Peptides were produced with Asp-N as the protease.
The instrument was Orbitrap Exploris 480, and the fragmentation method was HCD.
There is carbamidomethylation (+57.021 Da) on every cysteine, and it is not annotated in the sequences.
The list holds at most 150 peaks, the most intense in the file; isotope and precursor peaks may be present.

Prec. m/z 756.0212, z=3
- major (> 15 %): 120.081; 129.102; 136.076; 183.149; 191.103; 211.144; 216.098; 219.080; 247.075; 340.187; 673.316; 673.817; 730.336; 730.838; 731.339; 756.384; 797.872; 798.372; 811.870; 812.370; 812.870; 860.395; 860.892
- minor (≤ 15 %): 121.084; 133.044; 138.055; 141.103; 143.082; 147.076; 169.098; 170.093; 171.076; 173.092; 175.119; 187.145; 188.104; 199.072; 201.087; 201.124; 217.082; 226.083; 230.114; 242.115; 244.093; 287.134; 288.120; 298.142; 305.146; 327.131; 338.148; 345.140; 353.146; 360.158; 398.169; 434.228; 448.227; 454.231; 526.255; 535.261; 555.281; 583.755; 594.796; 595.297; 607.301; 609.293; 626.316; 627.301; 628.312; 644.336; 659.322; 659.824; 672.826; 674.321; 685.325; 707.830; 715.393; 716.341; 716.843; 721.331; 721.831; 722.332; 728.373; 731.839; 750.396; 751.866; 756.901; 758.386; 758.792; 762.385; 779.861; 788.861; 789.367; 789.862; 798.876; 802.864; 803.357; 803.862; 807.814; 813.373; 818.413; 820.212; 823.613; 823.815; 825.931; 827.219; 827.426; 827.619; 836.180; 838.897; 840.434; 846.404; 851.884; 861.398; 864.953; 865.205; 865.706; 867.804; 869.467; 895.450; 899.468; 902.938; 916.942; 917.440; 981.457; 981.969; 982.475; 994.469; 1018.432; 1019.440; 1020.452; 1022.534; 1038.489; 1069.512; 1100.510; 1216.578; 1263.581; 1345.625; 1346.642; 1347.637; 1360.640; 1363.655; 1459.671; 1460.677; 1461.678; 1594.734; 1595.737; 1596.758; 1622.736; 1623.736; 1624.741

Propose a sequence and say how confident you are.
* DMLIERHSSFENYPIENTA (0.99)

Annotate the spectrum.
- imm(F), 120.081
- imm(F) M+1, 121.084
- imm(Y), 136.076
- y(2)-H2O, 173.092
- int PI-CO, 183.149
- int NT-CO, 188.104
- y(2), 191.103
- int PI, 211.144
- int NT, 216.098
- a(2), 219.080
- int EN-H2O, 226.083
- int EN, 244.093
- b(2), 247.075
- y(3)-H2O, 287.134
- y(3)-NH3, 288.120
- y(3), 305.146
- int ENT-H2O, 327.131
- int PIE, 340.187
- int ENT, 345.140
- b(3), 360.158
- b(7) 2+, 448.227
- int PIEN, 454.231
- b(9)-H2O 2+, 526.255
- b(9) 2+, 535.261
- int PIENT, 555.281
- y(6)-H2O, 626.316
- y(6)-NH3, 627.301
- y(6), 644.336
- b(11) 2+, 673.316
- b(11) 2+ M+1, 673.817
- b(11) 2+ M+2, 674.321
- b(12)-H2O 2+, 721.331
- b(12)-NH3 2+, 721.831
- b(12)-NH3 2+ M+1, 722.332
- b(12) 2+, 730.336
- b(12) 2+ M+1, 730.838
- b(12) 2+ M+2, 731.339
- b(12) 2+ M+3, 731.839
- b(6), 758.386
- b(13)-H2O 2+, 802.864
- b(13) 2+, 811.870
- b(13) 2+ M+1, 812.370
- b(13) 2+ M+2, 812.870
- b(13) 2+ M+3, 813.373
- b(14)-NH3 2+, 851.884
- b(14) 2+, 860.395
- b(14) 2+ M+1, 860.892
- b(14) 2+ M+2, 861.398
- b(7), 895.450
- b(15) 2+, 916.942
- b(15) 2+ M+1, 917.440
- b(16) 2+, 981.457
- b(8), 982.475
- b(17) 2+, 1038.489
- b(9), 1069.512
- b(10), 1216.578
- b(11), 1345.625
- b(12), 1459.671
- b(12) M+1, 1460.677
- b(12) M+2, 1461.678
- a(13), 1594.734
- a(13) M+1, 1595.737
- b(13), 1622.736
- b(13) M+1, 1623.736
- b(13) M+2, 1624.741

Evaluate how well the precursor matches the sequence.
That is an error of +2.0 ppm, since the calculated m/z is 756.0197.

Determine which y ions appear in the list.
y2, y3 and y6.

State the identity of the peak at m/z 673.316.
The signal at m/z 673.316 is annotated b(11) 2+: the first 11 residues (DMLIERHSSFE), charge 2+.